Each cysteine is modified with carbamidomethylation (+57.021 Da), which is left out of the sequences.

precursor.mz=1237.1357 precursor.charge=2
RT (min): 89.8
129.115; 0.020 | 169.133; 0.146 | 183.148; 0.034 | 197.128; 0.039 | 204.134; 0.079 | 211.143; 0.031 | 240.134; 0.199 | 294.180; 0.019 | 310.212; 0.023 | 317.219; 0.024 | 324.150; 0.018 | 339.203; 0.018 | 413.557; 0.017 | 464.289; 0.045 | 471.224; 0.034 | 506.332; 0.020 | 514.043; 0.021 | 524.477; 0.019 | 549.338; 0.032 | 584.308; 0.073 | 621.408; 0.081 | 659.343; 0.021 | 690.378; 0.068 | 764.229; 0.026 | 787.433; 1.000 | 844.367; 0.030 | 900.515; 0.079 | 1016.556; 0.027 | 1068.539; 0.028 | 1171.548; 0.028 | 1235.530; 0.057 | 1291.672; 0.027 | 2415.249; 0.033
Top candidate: AAPVPLVEEM(ox)ELYDIPPEFIGK
Confidence: high
Mods: oxidation on M10; Share of listed intensity explained: 82%; Bonds covered: 10 of 21; Protein: GH13165p (Rsph4a, Q9W1D3); Position in protein: 332-353; Organism: Drosophila melanogaster
Marked peaks:
* 169.133 = internal PV-CO
* 183.148 = internal PL-CO
* 197.128 = internal PV
* 204.134 = y2
* 211.143 = internal PL
* 240.134 = b3
* 294.180 = internal PVP
* 310.212 = internal VPL
* 317.219 = y3
* 339.203 = b4
* 464.289 = y4
* 471.224 = internal PPEF
* 506.332 = internal PVPLV
* 549.338 = b6
* 584.308 = internal PPEFI
* 690.378 = y6
* 787.433 = y7
* 900.515 = y8
* 1291.672 = y11

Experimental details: The biological material was derived from Drosophila melanogaster. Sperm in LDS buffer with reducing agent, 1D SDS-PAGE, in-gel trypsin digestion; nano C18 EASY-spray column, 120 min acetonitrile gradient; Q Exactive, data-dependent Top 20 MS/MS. Recorded for this sample: strain: w1118; material: sperm from seminal vesicles; time: 7 days old; medium: cornmeal medium. Proteins were proteolysed with trypsin. Spectrometer: Q Exactive.